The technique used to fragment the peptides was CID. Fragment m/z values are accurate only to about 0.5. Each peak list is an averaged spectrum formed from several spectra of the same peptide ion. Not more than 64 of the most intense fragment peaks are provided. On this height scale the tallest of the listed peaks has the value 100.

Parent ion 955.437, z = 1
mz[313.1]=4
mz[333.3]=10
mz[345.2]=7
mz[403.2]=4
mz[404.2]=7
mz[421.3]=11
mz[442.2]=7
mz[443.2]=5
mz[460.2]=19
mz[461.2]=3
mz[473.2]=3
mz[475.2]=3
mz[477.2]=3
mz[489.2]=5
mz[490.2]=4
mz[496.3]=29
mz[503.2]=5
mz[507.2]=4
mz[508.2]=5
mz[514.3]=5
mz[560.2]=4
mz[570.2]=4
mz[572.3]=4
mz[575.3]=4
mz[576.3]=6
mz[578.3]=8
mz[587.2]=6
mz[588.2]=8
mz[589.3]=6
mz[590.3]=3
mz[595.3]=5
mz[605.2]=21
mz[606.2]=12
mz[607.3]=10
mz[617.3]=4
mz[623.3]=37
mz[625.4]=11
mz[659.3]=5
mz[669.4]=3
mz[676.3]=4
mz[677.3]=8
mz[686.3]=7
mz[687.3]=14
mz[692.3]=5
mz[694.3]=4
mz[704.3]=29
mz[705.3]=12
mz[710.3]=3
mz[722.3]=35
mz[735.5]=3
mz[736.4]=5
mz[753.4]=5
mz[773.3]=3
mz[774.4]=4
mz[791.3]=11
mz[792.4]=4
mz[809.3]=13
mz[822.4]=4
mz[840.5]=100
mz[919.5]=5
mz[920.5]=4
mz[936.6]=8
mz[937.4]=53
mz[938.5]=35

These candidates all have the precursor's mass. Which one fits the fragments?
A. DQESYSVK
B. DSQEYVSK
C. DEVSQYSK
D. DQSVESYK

Answer: B (DSQEYVSK). Looking at matched b and y ions, we get 7 for A, 9 for B, 3 for C and 3 for D.

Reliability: 99%
What each peak is: 333.3: y3, 496.3: y4, 625.4: y5, 840.5: y7, 460.2: b4, 623.3: b5, 722.3: b6, 809.3: b7, 605.2: b5-H2O, 704.3: b6-H2O, 791.3: b7-H2O, 937.4: p-H2O, 461.2: b4 iso1, 705.3: b6-H2O iso1, 792.4: b7-H2O iso1